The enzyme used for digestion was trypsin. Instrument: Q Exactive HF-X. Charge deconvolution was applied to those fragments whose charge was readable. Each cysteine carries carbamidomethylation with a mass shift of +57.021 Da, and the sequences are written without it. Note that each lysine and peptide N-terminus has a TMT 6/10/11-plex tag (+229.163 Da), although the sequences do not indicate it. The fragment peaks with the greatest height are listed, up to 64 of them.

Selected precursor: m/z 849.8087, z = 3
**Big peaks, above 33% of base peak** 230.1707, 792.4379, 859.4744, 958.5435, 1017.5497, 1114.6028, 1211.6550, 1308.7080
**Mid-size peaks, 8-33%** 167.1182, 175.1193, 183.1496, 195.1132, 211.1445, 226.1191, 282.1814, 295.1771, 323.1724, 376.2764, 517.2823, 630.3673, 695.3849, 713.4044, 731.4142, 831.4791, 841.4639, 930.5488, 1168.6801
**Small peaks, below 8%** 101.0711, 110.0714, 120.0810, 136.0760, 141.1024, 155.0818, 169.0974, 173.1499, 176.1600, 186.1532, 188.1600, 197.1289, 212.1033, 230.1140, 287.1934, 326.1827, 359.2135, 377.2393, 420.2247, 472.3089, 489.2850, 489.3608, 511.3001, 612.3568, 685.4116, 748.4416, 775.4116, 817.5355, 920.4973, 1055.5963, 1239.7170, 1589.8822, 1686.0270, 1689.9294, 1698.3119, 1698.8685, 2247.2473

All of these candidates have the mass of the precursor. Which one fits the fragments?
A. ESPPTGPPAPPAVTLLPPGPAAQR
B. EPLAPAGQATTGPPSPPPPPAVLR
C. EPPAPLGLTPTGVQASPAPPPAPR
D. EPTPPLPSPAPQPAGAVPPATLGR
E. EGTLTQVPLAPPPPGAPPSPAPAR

The answer is E. Count the b and y ions that match: 2 for A, 2 for B, 2 for C, 2 for D and 19 for E.

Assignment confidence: 0.99
Interpreted peaks:
mz,ion
175.1193,y1
511.3001,y5
695.3849,y7
792.4379,y8
920.4973,y10
1017.5497,y11
1114.6028,y12
1211.6550,y13
1308.7080,y14
1589.8822,y17
359.2135,b1
517.2823,b3
630.3673,b4
731.4142,b5
859.4744,b6
958.5435,b7
1055.5963,b8
1168.6801,b9
1239.7170,b10
326.1827,y3-NH3
775.4116,y8-NH3
612.3568,b4-H2O
713.4044,b5-H2O
841.4639,b6-H2O
489.2850,a3
831.4791,a6
930.5488,a7
141.1024,internal AP-CO
155.0818,internal PG
167.1182,internal PP-CO
169.0974,internal AP
183.1496,internal PL-CO
195.1132,internal PP
197.1289,internal VP
211.1445,internal PL
212.1033,internal TQ-H2O
226.1191,internal PGA
230.1140,internal TQ
282.1814,internal PLA
323.1724,internal PPGA
420.2247,internal PPPGA
101.0711,Imm-Q
230.1707,cleaved tag